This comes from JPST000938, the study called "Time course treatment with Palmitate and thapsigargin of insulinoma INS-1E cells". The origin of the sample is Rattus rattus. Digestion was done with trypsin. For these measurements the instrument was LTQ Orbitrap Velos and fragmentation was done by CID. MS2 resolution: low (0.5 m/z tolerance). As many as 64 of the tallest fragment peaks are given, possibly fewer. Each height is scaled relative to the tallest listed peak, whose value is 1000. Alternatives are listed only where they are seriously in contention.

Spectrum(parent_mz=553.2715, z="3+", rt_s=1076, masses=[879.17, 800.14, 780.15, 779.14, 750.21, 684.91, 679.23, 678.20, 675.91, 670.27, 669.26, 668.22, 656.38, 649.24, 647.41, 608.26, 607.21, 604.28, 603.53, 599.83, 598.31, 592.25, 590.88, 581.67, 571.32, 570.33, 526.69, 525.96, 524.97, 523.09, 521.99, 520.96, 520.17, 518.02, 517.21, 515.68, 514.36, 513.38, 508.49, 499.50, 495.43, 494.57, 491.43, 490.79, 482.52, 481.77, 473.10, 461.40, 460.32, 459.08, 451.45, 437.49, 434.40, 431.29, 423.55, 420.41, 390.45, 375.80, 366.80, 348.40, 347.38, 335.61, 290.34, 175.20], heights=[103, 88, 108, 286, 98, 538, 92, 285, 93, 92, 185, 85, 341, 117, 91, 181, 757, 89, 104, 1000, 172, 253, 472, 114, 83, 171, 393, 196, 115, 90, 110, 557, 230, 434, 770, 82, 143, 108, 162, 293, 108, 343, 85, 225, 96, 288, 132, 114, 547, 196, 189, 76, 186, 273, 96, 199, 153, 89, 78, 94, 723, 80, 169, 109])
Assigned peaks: y1 +R 175.20, y3 +GD 347.38, y4 +I 460.32, y5 +M[+15.9949] 607.21, y6 +A 678.20, y7 +T 779.14, y7^2 390.45, b3 +[+304.2054]-EGT 592.25, b4 +G 649.24, b5 +T 750.21, b7^2 +ET 490.79, b8^2 +A 526.69, b9^2 +M[+15.9949] 599.83, b10^2 +I 656.38, b11^2 +G 684.91, b8-H2O^2 517.21, b9-H2O^2 590.88, y4 13C 461.40, y5 13C 608.26, y6 13C 679.23, y7 13C 780.15
Suggested sequence: [+304.2054]-EGTGTETAM[+15.9949]IGDR
Confidence: 99%
PTMs: an iTRAQ 8-plex tag on the N-terminus and oxidation on M9 | Explained intensity: 53% | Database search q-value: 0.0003